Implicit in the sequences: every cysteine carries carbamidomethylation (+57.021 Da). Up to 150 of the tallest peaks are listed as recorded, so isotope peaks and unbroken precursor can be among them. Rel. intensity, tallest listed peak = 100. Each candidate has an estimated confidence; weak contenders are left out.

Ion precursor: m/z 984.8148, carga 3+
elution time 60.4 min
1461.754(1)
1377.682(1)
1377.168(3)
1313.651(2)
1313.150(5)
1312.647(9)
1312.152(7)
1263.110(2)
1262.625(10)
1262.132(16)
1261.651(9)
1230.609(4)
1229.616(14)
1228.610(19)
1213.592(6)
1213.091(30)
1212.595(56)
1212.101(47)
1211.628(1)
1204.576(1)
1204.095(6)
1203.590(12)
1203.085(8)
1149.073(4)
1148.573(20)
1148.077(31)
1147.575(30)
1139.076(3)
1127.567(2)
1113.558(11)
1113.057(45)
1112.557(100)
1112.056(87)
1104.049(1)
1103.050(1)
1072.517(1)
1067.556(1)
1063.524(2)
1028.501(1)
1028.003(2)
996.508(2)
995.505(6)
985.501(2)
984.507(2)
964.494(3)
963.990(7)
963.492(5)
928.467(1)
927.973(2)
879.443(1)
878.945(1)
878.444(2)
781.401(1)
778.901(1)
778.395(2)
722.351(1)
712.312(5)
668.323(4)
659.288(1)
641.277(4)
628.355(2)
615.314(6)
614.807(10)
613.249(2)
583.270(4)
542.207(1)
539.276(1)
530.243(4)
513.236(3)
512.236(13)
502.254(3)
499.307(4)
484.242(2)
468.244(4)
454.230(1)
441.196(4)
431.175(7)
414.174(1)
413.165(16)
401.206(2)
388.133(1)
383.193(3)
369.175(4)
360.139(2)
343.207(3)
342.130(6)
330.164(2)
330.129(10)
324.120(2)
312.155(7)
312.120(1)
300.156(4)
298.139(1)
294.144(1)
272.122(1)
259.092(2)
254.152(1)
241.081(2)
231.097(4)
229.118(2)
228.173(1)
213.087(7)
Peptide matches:
1. AEETVEAPAEAVAEIVDTPAMAEERPAR, probability 99%
Molecular formula: C124H202N34O47S; Precursor mass error: +1.5 ppm; Explained intensity: 89%; Bond coverage: 16 of 27; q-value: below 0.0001; Order not shown by the fragments: A1-E3, A13-E14, I15-D17, P19-E23, P26-R28
Ions assigned:
1112.56: y21²⁺ isotope
1112.06: y21²⁺
1212.60: y23²⁺ isotope
1212.10: y23²⁺
1113.06: y21²⁺ 2nd isotope
1148.08: y22²⁺ isotope
1147.58: y22²⁺
1213.09: y23²⁺ 2nd isotope
1148.57: y22²⁺ 2nd isotope
1228.61: y11
413.17: b4-H2O
1229.62: y11 isotope
512.24: b5-H2O
1203.59: y23-H2O²⁺ isotope
1113.56: y21²⁺ 3rd isotope
330.13: b3
614.81: y11²⁺
1312.65: y25²⁺ isotope
1261.65: y24²⁺
1203.09: y23-H2O²⁺
431.18: b4
312.16: int ETV-H2O
963.99: y18²⁺ isotope
1312.15: y25²⁺
213.09: int ET-H2O
615.31: y11²⁺ isotope
342.13: int EET-H2O
1204.10: y23-H2O²⁺ 2nd isotope
1213.59: y23²⁺ 3rd isotope
1313.15: y25²⁺ 2nd isotope
712.31: b7-H2O
963.49: y18²⁺
530.24: b5
499.31: y4
369.18: int EAPA
1149.07: y22²⁺ 3rd isotope
641.28: b6-H2O
231.10: int ET
468.24: int PAEAV
1230.61: y11 2nd isotope
300.16: int VEA
343.21: y3
964.49: y18²⁺ 2nd isotope
513.24: b5-H2O isotope
502.25: a5
1139.08: y22-NH3²⁺
330.16: int ETV
778.40: y14²⁺
241.08: int EE-H2O
229.12: int VE
360.14: int EET
1313.65: y25²⁺ 3rd isotope
878.44: y16²⁺
628.36: y5
259.09: int EE
1127.57: y10
1028.00: y19²⁺
927.97: y17²⁺
1063.52: y20²⁺
878.95: y16²⁺ isotope
778.90: y14²⁺ isotope
659.29: b6
928.47: y17²⁺ isotope
298.14: int EAP
1028.50: y19²⁺ isotope
879.44: y16²⁺ 2nd isotope
1103.05: y21-H2O²⁺
272.12: int AEA
312.12: b3-H2O

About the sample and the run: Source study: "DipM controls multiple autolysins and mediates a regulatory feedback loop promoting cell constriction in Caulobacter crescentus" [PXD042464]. Sample origin: Caulobacter vibrioides. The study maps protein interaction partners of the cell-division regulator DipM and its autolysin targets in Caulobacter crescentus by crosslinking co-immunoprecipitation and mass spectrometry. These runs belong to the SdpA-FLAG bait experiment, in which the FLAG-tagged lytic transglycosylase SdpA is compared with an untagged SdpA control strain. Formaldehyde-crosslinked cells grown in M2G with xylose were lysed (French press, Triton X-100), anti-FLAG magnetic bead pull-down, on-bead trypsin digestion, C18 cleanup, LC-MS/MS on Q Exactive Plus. Sample conditions: strain: NA1000 derivative; material: cells; extract: anti-FLAG co-immunoprecipitation after formaldehyde crosslinking. Digested with trypsin. Fragmentation: HCD; instrument: Q Exactive Plus.